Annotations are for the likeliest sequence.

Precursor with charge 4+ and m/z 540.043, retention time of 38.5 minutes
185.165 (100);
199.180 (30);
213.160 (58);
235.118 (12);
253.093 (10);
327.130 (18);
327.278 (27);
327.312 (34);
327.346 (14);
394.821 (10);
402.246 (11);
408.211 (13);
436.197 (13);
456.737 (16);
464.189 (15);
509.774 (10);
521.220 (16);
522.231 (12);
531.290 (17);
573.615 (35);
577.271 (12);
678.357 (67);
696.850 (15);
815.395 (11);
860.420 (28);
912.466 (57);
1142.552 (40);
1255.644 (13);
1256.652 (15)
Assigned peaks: y3 at 402.25, y4 at 531.29, y5 at 678.36, y6(2+) at 408.21, y7 at 912.47, y7(2+) at 456.74, y9 at 1142.55, y10 at 1255.64, y11(2+) at 696.85, y14(3+) at 573.62, b2 at 213.16, a2 at 185.17, int. PH at 235.12, int. DH at 253.09, int. PND at 327.13, int. PNDH at 464.19, int. PNDHL at 577.27, y10 iso1 at 1256.65
Candidates:
1) IVILPNDHLETPHFEVQR (0.99)
Modifications: none
Formula: C98H153N27O28
Explained intensity: 72%
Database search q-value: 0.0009
Precursor neutral mass: 2156.143 Da

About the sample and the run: The digestion used trypsin. Instrument: Q Exactive (fragmentation by HCD).